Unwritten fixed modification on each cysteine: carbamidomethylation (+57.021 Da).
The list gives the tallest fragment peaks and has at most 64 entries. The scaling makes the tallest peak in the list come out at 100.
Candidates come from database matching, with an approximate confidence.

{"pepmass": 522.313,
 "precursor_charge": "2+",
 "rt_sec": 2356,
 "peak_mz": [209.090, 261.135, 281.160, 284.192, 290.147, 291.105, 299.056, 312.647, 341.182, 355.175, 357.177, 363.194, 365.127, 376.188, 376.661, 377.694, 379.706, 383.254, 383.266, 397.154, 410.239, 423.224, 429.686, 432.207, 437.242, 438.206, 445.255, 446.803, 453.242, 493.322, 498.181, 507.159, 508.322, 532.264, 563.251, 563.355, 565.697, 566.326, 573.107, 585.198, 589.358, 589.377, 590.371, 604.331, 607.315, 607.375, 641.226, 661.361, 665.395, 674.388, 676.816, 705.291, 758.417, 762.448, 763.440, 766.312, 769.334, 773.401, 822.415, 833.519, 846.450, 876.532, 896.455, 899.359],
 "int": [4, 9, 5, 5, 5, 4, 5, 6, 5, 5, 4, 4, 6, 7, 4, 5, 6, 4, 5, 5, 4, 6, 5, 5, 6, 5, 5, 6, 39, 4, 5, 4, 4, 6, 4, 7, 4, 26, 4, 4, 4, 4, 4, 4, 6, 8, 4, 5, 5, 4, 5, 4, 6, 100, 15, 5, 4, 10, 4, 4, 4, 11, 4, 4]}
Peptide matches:
1. APIPVLPTVH: 60%
Observed mass: 1042.611 Da
Explained peaks: 453.24 y_4; 566.33 y_5; 665.40 y_6; 762.45 y_7

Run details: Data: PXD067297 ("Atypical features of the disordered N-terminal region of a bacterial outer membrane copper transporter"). Species: Caulobacter vibrioides NA1000. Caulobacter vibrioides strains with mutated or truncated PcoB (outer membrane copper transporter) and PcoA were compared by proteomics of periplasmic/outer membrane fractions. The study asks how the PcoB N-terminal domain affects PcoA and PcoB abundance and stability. Experimental condition: strain: NA1000; medium: PYE. The proteins underwent trypsin digestion. Instrument for these spectra: timsTOF Pro.